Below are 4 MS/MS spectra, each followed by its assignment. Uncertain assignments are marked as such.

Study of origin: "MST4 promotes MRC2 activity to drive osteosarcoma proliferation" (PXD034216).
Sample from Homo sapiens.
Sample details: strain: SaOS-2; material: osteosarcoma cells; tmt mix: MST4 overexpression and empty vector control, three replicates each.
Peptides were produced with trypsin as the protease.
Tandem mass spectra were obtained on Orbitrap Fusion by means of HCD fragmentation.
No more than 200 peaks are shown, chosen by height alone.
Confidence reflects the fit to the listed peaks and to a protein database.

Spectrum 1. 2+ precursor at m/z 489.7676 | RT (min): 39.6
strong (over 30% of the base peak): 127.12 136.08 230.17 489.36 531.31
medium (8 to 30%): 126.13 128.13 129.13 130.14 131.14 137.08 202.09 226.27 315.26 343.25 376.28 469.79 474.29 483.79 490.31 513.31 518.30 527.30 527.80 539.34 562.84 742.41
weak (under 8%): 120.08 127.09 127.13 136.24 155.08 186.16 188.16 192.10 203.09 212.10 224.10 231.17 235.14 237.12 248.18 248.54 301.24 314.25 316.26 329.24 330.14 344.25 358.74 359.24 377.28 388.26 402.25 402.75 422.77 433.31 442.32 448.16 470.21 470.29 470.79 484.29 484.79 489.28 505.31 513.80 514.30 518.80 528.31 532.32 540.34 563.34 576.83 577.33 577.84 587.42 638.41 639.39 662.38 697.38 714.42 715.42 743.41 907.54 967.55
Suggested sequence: none found

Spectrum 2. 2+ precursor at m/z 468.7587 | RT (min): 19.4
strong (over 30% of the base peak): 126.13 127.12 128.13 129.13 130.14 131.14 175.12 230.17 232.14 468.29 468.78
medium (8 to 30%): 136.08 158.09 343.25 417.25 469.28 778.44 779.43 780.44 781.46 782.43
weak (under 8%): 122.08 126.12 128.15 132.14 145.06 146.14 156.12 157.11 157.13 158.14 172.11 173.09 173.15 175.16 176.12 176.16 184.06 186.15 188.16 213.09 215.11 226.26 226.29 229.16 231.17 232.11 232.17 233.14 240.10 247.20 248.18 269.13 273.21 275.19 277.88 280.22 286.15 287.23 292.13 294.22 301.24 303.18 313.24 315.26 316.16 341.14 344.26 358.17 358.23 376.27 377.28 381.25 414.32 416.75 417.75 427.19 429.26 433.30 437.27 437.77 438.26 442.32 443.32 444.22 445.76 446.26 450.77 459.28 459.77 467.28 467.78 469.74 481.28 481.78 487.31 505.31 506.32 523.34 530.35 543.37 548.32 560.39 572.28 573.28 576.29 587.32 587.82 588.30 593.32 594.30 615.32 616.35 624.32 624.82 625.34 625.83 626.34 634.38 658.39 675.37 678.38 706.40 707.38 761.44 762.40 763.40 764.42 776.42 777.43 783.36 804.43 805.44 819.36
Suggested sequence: unknown

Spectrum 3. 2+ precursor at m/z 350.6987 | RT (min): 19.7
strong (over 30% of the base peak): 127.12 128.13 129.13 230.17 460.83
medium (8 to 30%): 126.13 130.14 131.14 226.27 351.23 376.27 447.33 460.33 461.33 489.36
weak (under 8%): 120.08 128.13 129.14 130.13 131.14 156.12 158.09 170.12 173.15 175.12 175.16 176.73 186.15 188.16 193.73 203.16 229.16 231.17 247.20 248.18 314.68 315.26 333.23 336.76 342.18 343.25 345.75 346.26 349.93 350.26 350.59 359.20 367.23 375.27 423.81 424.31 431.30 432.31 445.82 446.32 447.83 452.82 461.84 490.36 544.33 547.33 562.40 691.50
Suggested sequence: unidentified

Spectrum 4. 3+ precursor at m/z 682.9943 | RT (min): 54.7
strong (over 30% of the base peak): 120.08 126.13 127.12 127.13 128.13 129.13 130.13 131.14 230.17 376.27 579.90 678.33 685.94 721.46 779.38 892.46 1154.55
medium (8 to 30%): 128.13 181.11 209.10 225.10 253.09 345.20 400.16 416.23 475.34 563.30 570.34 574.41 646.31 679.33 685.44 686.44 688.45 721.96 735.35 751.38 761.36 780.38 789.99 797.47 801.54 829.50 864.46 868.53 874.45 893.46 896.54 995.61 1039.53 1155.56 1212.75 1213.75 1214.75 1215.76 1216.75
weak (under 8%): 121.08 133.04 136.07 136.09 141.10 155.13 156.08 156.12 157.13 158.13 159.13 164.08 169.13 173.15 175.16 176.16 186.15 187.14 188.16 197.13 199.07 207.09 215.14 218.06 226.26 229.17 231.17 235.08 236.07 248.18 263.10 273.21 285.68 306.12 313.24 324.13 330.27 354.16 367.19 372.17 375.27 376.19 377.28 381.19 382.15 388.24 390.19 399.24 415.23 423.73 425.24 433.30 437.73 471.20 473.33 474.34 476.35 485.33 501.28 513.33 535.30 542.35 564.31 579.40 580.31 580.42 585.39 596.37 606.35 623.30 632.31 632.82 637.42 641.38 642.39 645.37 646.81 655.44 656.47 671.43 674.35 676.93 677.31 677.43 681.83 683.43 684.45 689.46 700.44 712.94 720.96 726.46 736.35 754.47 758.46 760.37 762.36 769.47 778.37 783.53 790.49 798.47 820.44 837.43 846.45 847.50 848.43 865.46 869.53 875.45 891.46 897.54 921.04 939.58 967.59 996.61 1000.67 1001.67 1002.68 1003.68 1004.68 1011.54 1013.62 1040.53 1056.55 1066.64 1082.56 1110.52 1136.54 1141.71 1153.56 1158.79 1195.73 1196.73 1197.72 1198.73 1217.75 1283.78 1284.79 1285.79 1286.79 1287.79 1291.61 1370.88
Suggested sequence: unassigned